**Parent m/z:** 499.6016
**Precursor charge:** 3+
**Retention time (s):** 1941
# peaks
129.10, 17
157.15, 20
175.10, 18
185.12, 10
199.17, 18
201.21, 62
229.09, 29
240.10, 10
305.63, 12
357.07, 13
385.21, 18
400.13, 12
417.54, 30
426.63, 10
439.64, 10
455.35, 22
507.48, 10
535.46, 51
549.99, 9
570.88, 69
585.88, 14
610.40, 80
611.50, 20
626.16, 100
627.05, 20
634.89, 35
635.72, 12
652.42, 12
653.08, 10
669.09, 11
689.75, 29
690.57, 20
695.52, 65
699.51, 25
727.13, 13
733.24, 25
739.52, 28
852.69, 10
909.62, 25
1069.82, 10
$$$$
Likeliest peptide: VEQAC(+57.02)GLEPKPLR [confident, 99%]
Calculated mass: 1495.7817 Da
Precursor mass error: +0.8 ppm
Explained intensity: 53%
Precursor neutral mass: 1495.783 Da
Fragment ions: 157.15 = y1-H2O | 175.10 = y1 | 201.21 = a2 | 229.09 = b2 | 305.63 = y5++ | 357.07 = b3 | 385.21 = y3 | 426.63 = y7++ | 455.35 = y8++ | 535.46 = y9++ | 570.88 = y10++ | 610.40 = y5 | 611.50 = y5 iso1 | 634.89 = y11++ | 699.51 = y12++ | 739.52 = y6 | 909.62 = y8

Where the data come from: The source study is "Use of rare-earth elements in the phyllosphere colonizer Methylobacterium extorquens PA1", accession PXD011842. Organism: Methylorubrum extorquens PA1. Proteins were cut into peptides with trypsin. The fragmentation method was HCD, and the measurements were made on Orbitrap Fusion. Low-resolution MS/MS; allow 0.5 m/z on fragment masses.